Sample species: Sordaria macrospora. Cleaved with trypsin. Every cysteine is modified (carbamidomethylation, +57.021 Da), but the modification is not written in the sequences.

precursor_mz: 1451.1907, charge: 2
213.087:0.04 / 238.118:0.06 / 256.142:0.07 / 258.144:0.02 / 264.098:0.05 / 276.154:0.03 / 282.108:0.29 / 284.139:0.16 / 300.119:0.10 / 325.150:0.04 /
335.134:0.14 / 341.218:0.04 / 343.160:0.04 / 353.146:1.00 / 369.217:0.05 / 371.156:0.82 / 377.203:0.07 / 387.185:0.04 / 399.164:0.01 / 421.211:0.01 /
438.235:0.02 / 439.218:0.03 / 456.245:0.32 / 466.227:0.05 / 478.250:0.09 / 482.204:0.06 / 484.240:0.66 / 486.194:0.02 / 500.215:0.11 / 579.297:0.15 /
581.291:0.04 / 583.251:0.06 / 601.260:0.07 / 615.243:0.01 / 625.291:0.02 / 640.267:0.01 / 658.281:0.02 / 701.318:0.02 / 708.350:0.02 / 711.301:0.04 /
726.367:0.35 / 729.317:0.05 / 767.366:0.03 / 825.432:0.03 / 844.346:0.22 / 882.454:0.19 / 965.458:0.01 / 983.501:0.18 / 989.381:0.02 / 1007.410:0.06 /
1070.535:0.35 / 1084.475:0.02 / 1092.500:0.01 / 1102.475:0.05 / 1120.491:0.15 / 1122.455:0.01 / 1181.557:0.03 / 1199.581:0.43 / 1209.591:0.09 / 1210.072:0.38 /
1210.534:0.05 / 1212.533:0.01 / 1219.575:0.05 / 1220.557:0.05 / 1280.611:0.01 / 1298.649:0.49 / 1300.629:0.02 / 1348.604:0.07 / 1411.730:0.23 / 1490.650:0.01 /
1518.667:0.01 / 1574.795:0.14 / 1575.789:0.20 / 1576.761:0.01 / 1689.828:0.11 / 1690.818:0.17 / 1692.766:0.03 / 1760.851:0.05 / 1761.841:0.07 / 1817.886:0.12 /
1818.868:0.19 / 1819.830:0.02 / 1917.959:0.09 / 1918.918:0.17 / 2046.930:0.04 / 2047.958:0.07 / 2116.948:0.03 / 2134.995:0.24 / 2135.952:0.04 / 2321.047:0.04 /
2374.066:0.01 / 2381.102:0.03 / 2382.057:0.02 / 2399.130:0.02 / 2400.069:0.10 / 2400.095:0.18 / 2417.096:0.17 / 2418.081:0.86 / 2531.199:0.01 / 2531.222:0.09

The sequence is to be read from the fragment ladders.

The precursor ion (m/z 1451.1907, charge 2+) has a neutral mass of 2900.367 Da.

y ladder, read from the C-terminal end, beginning with water plus a proton (19.018):
y2 276.154: +257.136 = maybe A + W, or E + K, or R + T; order not shown
y3 377.203: +101.049 = T
y4 478.250: +101.047 = T
y5 579.297: +101.047 = T
y6 726.367: +147.070 = F
y7 825.432: +99.065 = V
y8 882.454: +57.022 = G
y9 983.501: +101.047 = T
y10 1070.535: +87.034 = S
y11 1199.581: +129.046 = E
y12 1298.649: +99.068 = V
y13 1411.730: +113.081 = L/I
y14 1574.795: +163.065 = Y
y15 1689.828: +115.033 = D
y16 1760.851: +71.023 = A
y17 1817.886: +57.035 = G
y18 1918.918: +101.032 = T
y19 2047.958: +129.040 = E
y20 2134.995: +87.037 = S
y? 2531.222: +396.227 = a gap that this step does not resolve
What remains between the final y ion and the whole peptide (MH+)? 370.15 = a gap that this step does not resolve

b series from the N-terminal end, starting value H+ (1.007):
b2 213.087: +212.080 = maybe D + P; order not shown
b3 300.119: +87.032 = S
b4 371.156: +71.037 = A
b5 484.240: +113.084 = L/I
b6 581.291: +97.051 = P
b7 767.366: +186.075 = W
b? 1084.475: +317.109 = maybe M + W; order not shown
b? 1212.533: +128.058 = maybe Q, or A + G; order not shown

Result: (212.080 Da)SALPWSETGADYLVESTGVFTTT(257.136 Da), incomplete where a mass is shown. Read L as L or I.

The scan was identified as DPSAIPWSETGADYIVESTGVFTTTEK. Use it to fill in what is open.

DP accounts for the 212.080 gap (calc. 212.080).
EK accounts for the 257.136 gap (calc. 257.138).
Its calculated mass is 2900.360 Da, and the precursor gives 2900.367.

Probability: 99%
Marked peaks:
mz,ion
213.087,b2+
256.142,int. PW-CO
258.144,y2-H2O+
276.154,y2+
282.108,b3-H2O+
284.139,int. PW
300.119,b3+
343.160,a4+
353.146,b4-H2O+
371.156,b4+
377.203,y3+
456.245,a5+
466.227,b5-H2O+
478.250,y4+
484.240,b5+
500.215,int. PWSE
579.297,y5+
581.291,b6+
601.260,int. PWSET
658.281,int. PWSETG
708.350,y6-H2O+
726.367,y6+
767.366,b7+
825.432,y7+
882.454,y8+
983.501,y9+
1070.535,y10+
1084.475,b10+
1181.557,y11-H2O+
1199.581,y11+
1212.533,b12+
1298.649,y12+
1411.730,y13+
1490.650,b14+
1574.795,y14+
1575.789,y14+ iso1
1689.828,y15+
1690.818,y15+ iso1
1760.851,y16+
1761.841,y16+ iso1
1817.886,y17+
1918.918,y18+
2047.958,y19+
2134.995,y20+
2321.047,y21+
2400.095,y22-H2O+
2531.222,y23+